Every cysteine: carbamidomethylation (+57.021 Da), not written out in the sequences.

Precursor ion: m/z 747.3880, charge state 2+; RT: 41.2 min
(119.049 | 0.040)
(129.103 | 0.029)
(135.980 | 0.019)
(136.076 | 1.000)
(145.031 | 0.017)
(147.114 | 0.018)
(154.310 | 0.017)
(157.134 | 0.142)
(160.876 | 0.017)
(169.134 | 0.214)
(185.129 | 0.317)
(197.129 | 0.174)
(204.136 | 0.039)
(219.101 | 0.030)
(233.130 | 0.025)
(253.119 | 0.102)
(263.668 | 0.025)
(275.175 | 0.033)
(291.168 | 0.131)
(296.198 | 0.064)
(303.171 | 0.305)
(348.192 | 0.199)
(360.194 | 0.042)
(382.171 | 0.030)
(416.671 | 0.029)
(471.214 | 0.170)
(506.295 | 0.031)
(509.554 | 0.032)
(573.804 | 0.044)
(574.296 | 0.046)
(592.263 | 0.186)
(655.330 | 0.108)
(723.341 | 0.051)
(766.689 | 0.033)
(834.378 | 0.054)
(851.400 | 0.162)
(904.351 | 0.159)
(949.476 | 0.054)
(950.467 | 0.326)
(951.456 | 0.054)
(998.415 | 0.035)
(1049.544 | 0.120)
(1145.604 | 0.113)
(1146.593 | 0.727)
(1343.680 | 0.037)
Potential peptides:
1) IAYPVVQMATQ(+0.98)SGK (confident)
Modifications: deamidation on Q11
Molecular formula: C66H108N16O21S
Monoisotopic mass: 1492.7596 Da
Matched intensity: 72%
Bonds covered: 9 of 13
Species: Homo sapiens
Neutral mass: 1492.761 Da
Order not fixed by the main ion series: I1-A2, M8-Q11
Fragment assignments: 136.076 is immonium Y, 1146.593 is y11, 950.467 is y9, 185.129 is b2, 169.134 is int. PV-CO, 348.192 is b3, 197.129 is int. PV, 851.400 is y8, 157.134 is a2, 291.168 is y3, 1049.544 is y10, 655.330 is y12²⁺, 296.198 is int. PVV, 834.378 is y8-NH3, 723.341 is y7, 574.296 is y6-H2O, 573.804 is y11²⁺, 360.194 is int. YPV, 204.136 is y2, 129.103 is y1-H2O, 147.114 is y1

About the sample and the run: The sample derives from Homo sapiens. Peptides were produced with trypsin as the protease. Ions fragmented via HCD.